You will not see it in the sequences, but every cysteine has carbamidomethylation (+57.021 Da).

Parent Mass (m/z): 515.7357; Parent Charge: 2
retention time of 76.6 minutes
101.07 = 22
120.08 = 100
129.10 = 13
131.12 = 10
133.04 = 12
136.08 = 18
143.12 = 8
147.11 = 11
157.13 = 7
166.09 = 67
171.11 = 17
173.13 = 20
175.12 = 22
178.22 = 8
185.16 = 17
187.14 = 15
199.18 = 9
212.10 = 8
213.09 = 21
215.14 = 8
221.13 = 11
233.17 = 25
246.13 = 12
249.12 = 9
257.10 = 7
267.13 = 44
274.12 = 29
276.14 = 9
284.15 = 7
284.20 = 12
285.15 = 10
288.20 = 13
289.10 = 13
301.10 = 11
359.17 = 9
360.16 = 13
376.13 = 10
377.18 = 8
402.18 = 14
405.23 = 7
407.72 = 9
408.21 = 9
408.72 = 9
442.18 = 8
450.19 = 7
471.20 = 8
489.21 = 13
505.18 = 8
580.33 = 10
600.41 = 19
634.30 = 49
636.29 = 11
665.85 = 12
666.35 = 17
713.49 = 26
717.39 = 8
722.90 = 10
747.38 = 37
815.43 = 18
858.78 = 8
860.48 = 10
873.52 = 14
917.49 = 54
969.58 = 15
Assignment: LCQSFQTF
Confidence: secure, 99%
Not ruled out: none in contention
Formula: C46H67N11O14S | Monoisotopic mass: 1029.4590 Da | Precursor error: -2.1 ppm | Intensity explained: 33% | Backbone bonds with an ion: 6 of 7 | From protein: Cytochrome b-c1 complex subunit 1, mitochondrial (UQCRC1, P31930) | Residues: 337-344 | Measured neutral mass: 1029.457 Da | Peptide ends: one end was not made by the enzyme | Stretches of unproven order: L1-C2
Ions assigned: 101.07 -> immonium Q | 120.08 -> immonium F | 133.04 -> immonium C(cam) | 166.09 -> y1 | 246.13 -> a2 | 249.12 -> y2-H2O | 267.13 -> y2 | 274.12 -> b2 | 376.13 -> CQS internal | 377.18 -> y3-H2O | 402.18 -> b3 | 471.20 -> b4-H2O | 489.21 -> b4 | 636.29 -> b5

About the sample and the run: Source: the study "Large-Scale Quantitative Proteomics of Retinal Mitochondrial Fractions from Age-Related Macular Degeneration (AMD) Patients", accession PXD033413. Organism of origin: Homo sapiens. Sample details: material: retinal pigment epithelium, organelle-enriched fraction; clinical group: early AMD (Minnesota Grading System stage 2). The digesting enzyme was trypsin. Instrument: Orbitrap Fusion Lumos.